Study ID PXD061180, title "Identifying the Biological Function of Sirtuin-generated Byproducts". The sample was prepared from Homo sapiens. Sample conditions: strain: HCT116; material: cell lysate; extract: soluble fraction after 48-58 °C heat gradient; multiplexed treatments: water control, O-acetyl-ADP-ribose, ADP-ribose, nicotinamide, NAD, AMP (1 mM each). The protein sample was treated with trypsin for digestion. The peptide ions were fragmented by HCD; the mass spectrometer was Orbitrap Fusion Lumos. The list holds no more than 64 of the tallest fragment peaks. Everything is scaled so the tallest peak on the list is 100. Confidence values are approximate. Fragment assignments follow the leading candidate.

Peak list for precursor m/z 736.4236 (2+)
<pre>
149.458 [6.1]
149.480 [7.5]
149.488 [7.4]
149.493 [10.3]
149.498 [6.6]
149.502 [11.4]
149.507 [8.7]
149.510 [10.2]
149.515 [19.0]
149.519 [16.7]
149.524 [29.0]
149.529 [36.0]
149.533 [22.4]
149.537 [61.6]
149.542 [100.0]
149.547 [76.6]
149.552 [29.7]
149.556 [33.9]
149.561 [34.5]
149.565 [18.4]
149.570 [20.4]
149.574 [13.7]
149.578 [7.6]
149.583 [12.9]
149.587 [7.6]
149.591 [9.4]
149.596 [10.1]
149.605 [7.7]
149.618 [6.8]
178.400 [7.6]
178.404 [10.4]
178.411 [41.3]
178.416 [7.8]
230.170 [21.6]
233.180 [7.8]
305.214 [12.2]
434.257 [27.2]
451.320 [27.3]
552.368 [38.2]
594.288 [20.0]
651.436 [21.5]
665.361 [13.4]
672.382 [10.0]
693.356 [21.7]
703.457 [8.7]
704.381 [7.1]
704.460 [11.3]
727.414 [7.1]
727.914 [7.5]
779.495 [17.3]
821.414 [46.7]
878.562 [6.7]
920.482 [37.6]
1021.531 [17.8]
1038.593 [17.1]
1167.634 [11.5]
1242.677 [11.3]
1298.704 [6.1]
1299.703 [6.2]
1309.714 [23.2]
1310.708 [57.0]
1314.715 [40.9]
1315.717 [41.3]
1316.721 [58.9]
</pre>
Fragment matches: intact tag = 305.214, b1 = 434.257, y1 = 451.320, y2 = 552.368, b2 = 594.288, y3 = 651.436, a3 = 665.361, b3 = 693.356, precursor-H2O²⁺ = 727.414, precursor-NH3²⁺ = 727.914, y4 = 779.495, b4 = 821.414, y5 = 878.562, b5 = 920.482, b6 = 1021.531, y6 = 1038.593
Proposed sequence: [TMTpro]-EC[Carbamidomethyl]VQVTK[TMTpro]
Confidence in the match: almost certain
Modified residues: a TMTpro tag on the N-terminus, carbamidomethylation on C2 and a TMTpro tag on K7
Chemical formula: C51[13C]14H112N12[15N]4O19S
Mass error: -2.4 ppm
Matched intensity: 25%
Taxon: Homo sapiens
Peptide ends: one end was not made by the enzyme